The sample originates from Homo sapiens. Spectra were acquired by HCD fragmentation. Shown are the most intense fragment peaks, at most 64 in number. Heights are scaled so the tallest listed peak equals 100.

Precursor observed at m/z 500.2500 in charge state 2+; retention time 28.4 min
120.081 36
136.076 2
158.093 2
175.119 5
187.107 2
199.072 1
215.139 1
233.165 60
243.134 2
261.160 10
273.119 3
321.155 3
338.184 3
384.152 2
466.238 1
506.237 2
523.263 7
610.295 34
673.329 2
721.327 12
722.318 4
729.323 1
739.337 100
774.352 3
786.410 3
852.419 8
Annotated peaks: 120.081 imm(F); 136.076 imm(Y); 158.093 y1-17; 175.119 y1; 215.139 internal-IE-28; 233.165 a2; 243.134 internal-IE; 261.160 b2; 273.119 internal-SGQ; 321.155 y2-17; 338.184 y2; 466.238 y3; 506.237 y4-17; 523.263 y4; 610.295 y5; 721.327 y6-18; 722.318 y6-17; 739.337 y6; 852.419 y7
Proposed peptide: FIESGQYR 99%
Formula: C45H66N12O14; Theoretical neutral mass: 998.4821 Da; Mass error: +3.3 ppm; From protein: Transcription initiation factor TFIID subunit 7-like (TAF7L, Q5H9L4); Protein positions: 375-382; Species: Homo sapiens; Neutral mass: 998.485 Da; Residues whose order the peaks leave open: none